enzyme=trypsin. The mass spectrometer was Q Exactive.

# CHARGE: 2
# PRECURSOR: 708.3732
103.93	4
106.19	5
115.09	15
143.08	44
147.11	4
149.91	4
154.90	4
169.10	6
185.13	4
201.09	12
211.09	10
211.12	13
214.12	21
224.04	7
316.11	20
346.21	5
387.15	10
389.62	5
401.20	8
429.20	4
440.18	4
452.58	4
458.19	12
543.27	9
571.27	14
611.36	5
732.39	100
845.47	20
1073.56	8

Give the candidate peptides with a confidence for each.
AAAEN[Deamidated]IIPTSTGAAK
Reliability: 0.98

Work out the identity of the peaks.
a2 115.09, b2 143.08, y1 147.11, internal AE 201.09, b3 214.12, internal AEN[Deamidated] 316.11, y4 346.21, internal AEN[Deamidated]I 429.20, b5-H2O 440.18, b5 458.19, a6 543.27, b6 571.27, y8 732.39, y9 845.47

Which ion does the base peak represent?
m/z 732.39 represents y8, namely the last 8 residues (PTSTGAAK), charge 1+.

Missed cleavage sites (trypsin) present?
Zero.

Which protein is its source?
Glyceraldehyde-3-phosphate dehydrogenase 1 (gapA, P09124), residues 200 to 214.

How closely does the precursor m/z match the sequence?
The mass error is +1.0 ppm, as the calculated m/z is 708.3725.